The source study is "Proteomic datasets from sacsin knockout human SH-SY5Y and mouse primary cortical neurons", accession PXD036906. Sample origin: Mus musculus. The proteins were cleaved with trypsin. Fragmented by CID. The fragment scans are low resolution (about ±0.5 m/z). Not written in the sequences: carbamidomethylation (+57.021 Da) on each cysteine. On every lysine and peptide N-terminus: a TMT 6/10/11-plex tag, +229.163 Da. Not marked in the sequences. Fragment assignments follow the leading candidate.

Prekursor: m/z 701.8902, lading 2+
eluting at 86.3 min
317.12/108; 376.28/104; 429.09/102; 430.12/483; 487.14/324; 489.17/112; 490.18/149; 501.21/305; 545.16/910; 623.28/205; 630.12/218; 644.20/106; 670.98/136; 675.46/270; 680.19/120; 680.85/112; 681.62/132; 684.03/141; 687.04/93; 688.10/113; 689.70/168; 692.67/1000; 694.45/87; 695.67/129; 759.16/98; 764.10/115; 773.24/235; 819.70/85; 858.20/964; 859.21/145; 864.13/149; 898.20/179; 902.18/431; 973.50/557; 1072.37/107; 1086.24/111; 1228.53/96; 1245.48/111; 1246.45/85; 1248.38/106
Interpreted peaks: 501.21: y(5) | 630.12: y(6) | 759.16: y(7) | 858.20: y(8) | 973.50: y(9) | 487.14: y(9)^2 | 1086.24: y(10) | 317.12: b(1) | 430.12: b(2) | 545.16: b(3) | 644.20: b(4) | 773.24: b(5) | 902.18: b(6) | 1072.37: b(8) | 1228.53: b(10) | 692.67: p-H2O^2 | 859.21: y(8)+i
Likeliest peptide: SIDVEELGVGR (confidence 0.99)
Modifications: only the fixed ones
Chemical formula: C57[13C]4H104N15[15N]O21
Theoretical neutral mass: 1401.7666 Da
Precursor error: -0.6 ppm
Species: Mus musculus
Observed mass: 1401.766 Da
Order not shown by the fragments: L7-G8, V9-G10